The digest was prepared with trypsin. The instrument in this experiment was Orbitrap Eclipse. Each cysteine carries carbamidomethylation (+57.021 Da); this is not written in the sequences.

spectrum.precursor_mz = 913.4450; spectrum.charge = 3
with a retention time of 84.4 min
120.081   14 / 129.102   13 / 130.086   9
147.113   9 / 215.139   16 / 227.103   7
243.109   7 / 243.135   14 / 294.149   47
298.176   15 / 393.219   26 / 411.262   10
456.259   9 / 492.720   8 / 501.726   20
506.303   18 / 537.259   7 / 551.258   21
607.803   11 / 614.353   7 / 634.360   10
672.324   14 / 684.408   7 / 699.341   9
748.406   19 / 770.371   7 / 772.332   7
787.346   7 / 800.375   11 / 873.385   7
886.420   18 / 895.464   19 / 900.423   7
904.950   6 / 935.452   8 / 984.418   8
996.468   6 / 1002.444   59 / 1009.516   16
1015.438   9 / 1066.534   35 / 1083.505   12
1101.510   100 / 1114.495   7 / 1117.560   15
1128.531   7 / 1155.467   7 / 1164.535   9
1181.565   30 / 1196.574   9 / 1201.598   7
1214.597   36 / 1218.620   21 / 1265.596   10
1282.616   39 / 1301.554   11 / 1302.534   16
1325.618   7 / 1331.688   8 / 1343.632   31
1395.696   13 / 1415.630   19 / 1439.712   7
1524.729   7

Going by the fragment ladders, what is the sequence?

Precursor m/z 913.4450 at 3+ works out to 2737.313 Da neutral mass.

y series, C-terminal residue first, counted from water plus a proton (19.018):
y1 147.113: +128.095 = K
y2 294.149: +147.036 = M(+15.99)
y3 393.219: +99.070 = V
y4 506.303: +113.084 = L/I
y5 634.360: +128.057 = Q
y6 748.406: +114.046 = N
y7 895.464: +147.058 = F
y8 1009.516: +114.052 = N
y9 1066.534: +57.018 = G
y10 1181.565: +115.031 = D
y11 1282.616: +101.051 = T
y12 1395.696: +113.080 = L/I
y13 1524.729: +129.033 = E
What remains between the final y ion and the whole peptide (MH+)? 1213.59 = an unassigned stretch

From a start of one proton (1.007), the b ions read from the N-terminal end:
b ion 699.341: +698.334 = an unassigned stretch
b ion 800.375: +101.034 = T
b ion 1002.444: +202.069 = a gap that could be A + M, or D + S
b ion 1101.510: +99.066 = V
b ion 1214.597: +113.087 = L/I
b ion 1343.632: +129.035 = E

Sequence with mass gaps: (698.334 Da)T(202.069 Da)VLELTDGNFNQLVM(ox)K. Each L may be isoleucine.

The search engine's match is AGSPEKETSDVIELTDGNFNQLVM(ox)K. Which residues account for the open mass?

698.334 = AGSPEKE (calculated 698.324)
202.069 = SD (calculated 202.059)
Whole peptide: calculated 2737.312 Da, measured 2737.313.

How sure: 0.99
Fragment annotation: 147.113 is y1, 294.149 is y2, 393.219 is y3, 506.303 is y4, 634.360 is y5, 748.406 is y6, 895.464 is y7, 1009.516 is y8, 1066.534 is y9, 1181.565 is y10, 1282.616 is y11, 1395.696 is y12, 1524.729 is y13, 699.341 is b7, 800.375 is b8, 1002.444 is b10, 501.726 is b10 2+, 1101.510 is b11, 551.258 is b11 2+, 1214.597 is b12, 607.803 is b12 2+, 1343.632 is b13, 672.324 is b13 2+, 129.102 is y1-H2O, 130.086 is y1-NH3, 684.408 is y6-CH4SO, 1117.560 is y10-CH4SO, 1164.535 is y10-NH3, 1218.620 is y11-CH4SO, 1265.596 is y11-NH3, 984.418 is b10-H2O, 492.720 is b10-H2O 2+, 1083.505 is b11-H2O, 1196.574 is b12-H2O, 1325.618 is b13-H2O, 1439.712 is b14-NH3, 770.371 is b15-H2O 2+, 215.139 is internal-LT, 227.103 is internal-PE, 243.109 is internal-NQ, 243.135 is internal-IE, 120.081 is immonium F